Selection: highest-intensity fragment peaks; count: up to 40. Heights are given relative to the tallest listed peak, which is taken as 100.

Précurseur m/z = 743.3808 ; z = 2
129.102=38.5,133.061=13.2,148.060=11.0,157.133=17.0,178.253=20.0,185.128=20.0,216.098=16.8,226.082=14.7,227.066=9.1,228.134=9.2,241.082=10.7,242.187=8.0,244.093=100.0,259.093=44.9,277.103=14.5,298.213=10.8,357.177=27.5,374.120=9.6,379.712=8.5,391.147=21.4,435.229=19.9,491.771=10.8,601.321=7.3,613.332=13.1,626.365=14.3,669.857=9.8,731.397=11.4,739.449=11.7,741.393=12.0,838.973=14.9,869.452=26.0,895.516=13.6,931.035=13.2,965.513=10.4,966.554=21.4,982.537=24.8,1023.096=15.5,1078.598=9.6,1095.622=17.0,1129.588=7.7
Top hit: DQLKQQQLLNEE [99%]
Molecular formula: C62H104N18O24 | Precursor error: -0.0 ppm | Cleavages seen: 9 of 11 | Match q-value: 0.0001 | Observed mass: 1484.747 Da | Residues whose order the peaks leave open: D1-Q2, K4-Q5
Fragment matches:
129.102=38.5 (?),133.061=13.2 (?),148.060=11.0 (y1),157.133=17.0 (?),178.253=20.0 (?),185.128=20.0 (?),216.098=16.8 (a2),226.082=14.7 (b2-H2O),227.066=9.1 (b2-NH3),228.134=9.2 (int. LN),241.082=10.7 (?),242.187=8.0 (int. LK),244.093=100.0 (b2),259.093=44.9 (y2-H2O),277.103=14.5 (y2),298.213=10.8 (?),357.177=27.5 (b3),374.120=9.6 (y3-NH3),379.712=8.5 (?),391.147=21.4 (y3),435.229=19.9 (b7++),491.771=10.8 (b8++),601.321=7.3 (?),613.332=13.1 (b5),626.365=14.3 (?),669.857=9.8 (b11++),731.397=11.4 (?),739.449=11.7 (?),741.393=12.0 (b6),838.973=14.9 (?),869.452=26.0 (b7),895.516=13.6 (?),931.035=13.2 (?),965.513=10.4 (b8-NH3),966.554=21.4 (?),982.537=24.8 (b8),1023.096=15.5 (?),1078.598=9.6 (b9-NH3),1095.622=17.0 (b9),1129.588=7.7 (y9)

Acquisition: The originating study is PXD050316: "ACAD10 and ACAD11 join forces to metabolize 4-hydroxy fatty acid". The sample material stems from Homo sapiens. Conditions of this sample: material: cell lysate affinity pull-down; extract: anti-HA pull-down. Enzymatic digestion was performed using Glu-C. The instrument was Orbitrap Fusion Lumos, and the fragmentation method was HCD.